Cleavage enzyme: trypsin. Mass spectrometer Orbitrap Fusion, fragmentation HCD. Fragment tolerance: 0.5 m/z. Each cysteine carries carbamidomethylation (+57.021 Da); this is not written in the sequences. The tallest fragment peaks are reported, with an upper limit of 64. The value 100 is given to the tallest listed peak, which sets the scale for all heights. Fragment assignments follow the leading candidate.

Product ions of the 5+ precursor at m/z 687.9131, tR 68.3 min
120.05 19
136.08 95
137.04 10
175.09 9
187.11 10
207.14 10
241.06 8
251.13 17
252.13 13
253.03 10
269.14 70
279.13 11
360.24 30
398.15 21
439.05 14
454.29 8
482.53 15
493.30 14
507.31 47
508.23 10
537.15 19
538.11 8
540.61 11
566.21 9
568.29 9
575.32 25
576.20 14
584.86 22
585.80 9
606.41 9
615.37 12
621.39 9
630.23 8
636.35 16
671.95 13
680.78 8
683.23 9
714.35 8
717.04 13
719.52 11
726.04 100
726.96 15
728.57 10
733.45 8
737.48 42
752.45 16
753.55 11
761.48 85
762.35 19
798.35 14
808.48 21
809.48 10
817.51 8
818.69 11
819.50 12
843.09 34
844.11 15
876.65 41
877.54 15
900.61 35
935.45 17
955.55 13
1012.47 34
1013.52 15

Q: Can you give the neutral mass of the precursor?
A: The expression (m/z − 1.00728) × 5 evaluates to 3434.529 Da.

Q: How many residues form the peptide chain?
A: 30 amino acid residues.

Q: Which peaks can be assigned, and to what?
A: 175.09 (y1) | 360.24 (y3) | 507.31 (y4) | 636.35 (y5) | 737.48 (y6) | 808.48 (y7) | 955.55 (y8) | 1012.47 (y9) | 575.32 (y10^2) | 726.04 (y13^2) | 761.48 (y14^2) | 843.09 (y15^2) | 900.61 (y16^2) | 269.14 (b2) | 398.15 (b3) | 568.29 (b5) | 683.23 (b6) | 798.35 (b7) | 935.45 (b8) | 680.78 (b12^2) | 876.65 (b15^2) | 251.13 (b2-H2O) | 120.05 (immonium F) | 136.08 (immonium Y) | 508.23 (y4 M+1) | 809.48 (y7 M+1) | 1013.52 (y9 M+1)

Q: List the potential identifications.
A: MHEGLDDHPKVTLYDYAGEDHGFATEFGQR
Assignment confidence: almost certain, 99%

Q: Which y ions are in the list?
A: y1, y3, y4, y5, y6, y7, y8, y9, y10, y13, y14, y15 and y16.

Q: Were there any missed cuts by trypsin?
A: Number missed: 1, directly after K10.

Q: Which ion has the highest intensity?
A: The ion at m/z 726.04 is y13^2, corresponding to the last 13 residues (GEDHGFATEFGQR), charge 2+.